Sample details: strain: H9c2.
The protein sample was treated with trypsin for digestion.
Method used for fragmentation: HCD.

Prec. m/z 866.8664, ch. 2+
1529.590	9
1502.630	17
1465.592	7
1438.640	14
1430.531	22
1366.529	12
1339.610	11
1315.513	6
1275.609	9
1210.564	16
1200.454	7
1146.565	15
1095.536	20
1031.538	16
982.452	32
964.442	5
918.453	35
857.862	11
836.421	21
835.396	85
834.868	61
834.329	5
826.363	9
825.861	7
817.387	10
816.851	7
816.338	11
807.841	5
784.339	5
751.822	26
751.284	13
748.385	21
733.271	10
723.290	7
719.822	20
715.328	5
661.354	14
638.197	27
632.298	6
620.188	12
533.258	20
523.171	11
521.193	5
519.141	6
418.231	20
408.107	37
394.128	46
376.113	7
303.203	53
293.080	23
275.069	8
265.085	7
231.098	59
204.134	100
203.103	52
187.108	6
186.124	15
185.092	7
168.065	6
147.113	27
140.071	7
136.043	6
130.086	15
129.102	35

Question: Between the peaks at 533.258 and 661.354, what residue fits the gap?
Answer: Gap: 128.096 | Match: lysine (K) | Residue mass: 128.095

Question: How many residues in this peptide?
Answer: Length: 15 residues.

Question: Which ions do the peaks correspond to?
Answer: y1 (147.11) | y2 (204.13) | y3 (303.20) | y4 (418.23) | y5 (533.26) | y6 (661.35) | y7 (748.39) | y9 (982.45) | y10 (1095.54) | y11 (1210.56) | y12 (1339.61) | y13 (1502.63) | y13^2+ (751.82) | y14^2+ (816.34) | b2 (231.10) | b3 (394.13) | b4 (523.17) | b5 (638.20) | b6 (751.28) | b11 (1315.51) | b12 (1430.53) | b13 (1529.59) | y1-H2O (129.10) | y1-NH3 (130.09) | y2-H2O (186.12) | y2-NH3 (187.11) | y9-CH4SO (918.45) | y9-H2O (964.44) | y10-CH4SO (1031.54) | y11-CH4SO (1146.57) | y12-CH4SO (1275.61) | y13-CH4SO (1438.64) | y13-CH4SO^2+ (719.82) | y14-CH4SO^2+ (784.34) | b5-H2O (620.19) | b6-H2O (733.27) | b12-CH4SO (1366.53) | b13-CH4SO (1465.59) | a2 (203.10) | a6 (723.29) | precursor-CH4SO^2+ (834.87) | precursor-H2O^2+ (857.86) | internal-EM(diox)-CO (265.09) | internal-EM(diox)-H2O (275.07) | internal-EM(diox) (293.08) | internal-M(diox)ED (408.11) | internal-M(diox)EDL (521.19)

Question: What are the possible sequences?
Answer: TEM(diox)EDLM(ox)SSKDDVGK (90%)

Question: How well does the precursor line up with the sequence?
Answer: m/z calculated: 866.8662. Resulting error: +0.2 ppm.

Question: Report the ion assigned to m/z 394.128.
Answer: The peak at m/z 394.128 comes from b3, that is, the first 3 residues (TEM), charge 1+.